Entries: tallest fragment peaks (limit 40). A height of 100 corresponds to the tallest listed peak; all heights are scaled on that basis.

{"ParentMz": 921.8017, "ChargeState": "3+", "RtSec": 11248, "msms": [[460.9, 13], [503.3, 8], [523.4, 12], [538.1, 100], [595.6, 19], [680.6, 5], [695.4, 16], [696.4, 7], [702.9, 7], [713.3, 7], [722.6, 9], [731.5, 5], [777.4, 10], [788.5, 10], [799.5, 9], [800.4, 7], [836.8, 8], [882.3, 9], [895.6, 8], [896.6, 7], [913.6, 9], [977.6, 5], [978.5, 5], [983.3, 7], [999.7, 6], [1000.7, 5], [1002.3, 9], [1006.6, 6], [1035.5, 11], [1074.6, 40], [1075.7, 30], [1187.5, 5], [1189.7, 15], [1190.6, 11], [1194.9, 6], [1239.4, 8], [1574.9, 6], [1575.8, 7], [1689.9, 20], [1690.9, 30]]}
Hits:
1) [TMT6plex]-SWPLSISDSDSGLDPGPGAGDFK[TMT6plex] (0.99)
Formula: C117[13C]8H189N27[15N]2O41
Calculated monoisotopic mass: 2762.3805 Da
Matched intensity: 72%
Bond coverage: 13 of 22
Source protein: Rho GTPase-activating protein 45 (ARHGAP45, Q92619)
Organism: Homo sapiens
Order not shown by the fragments: S1-W2, P3-L4, S5-S7, D8-S11, P17-G18, G20-D21
Ions assigned: 538.1 is y9(2+), 1074.6 is y9, 1075.7 is y9 M+1, 1689.9 is b14, 595.6 is y10(2+), 695.4 is y4, 1189.7 is y10, 460.9 is y7(2+), 523.4 is y2, 1190.6 is y10 M+1, 913.6 is b6 or b16-18(2+), 722.6 is b12-18(2+), 882.3 is y16(2+), 895.6 is b6-18, 503.3 is b2, 713.3 is b4, 696.4 is y4 M+1, 702.9 is b11(2+), 1194.9 is b22(2+), 999.7 is b18(2+), 1574.9 is b13, 680.6 is y12(2+), 977.6 is y8, 731.5 is b12(2+)

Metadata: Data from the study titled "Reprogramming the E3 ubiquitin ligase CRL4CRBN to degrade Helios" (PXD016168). In terms of species, the sample is from Homo sapiens. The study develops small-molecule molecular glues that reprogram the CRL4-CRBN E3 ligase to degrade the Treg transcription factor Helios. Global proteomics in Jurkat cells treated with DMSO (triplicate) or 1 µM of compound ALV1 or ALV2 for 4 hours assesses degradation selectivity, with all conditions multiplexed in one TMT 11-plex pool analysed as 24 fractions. Sample details: run type: fraction series; strain: Jurkat; material: cells; health: T-cell acute lymphoblastic leukemia cell line; time: 4 hours; tmt channels: vehicle (DMSO) x3, ALV1 1 µM, ALV2 1 µM; fraction: 8. Enzymatic digestion was performed using trypsin. Tandem mass spectra were obtained on Orbitrap Fusion Lumos by means of CID fragmentation. Fragments were measured at unit resolution, so match them within 0.5 m/z.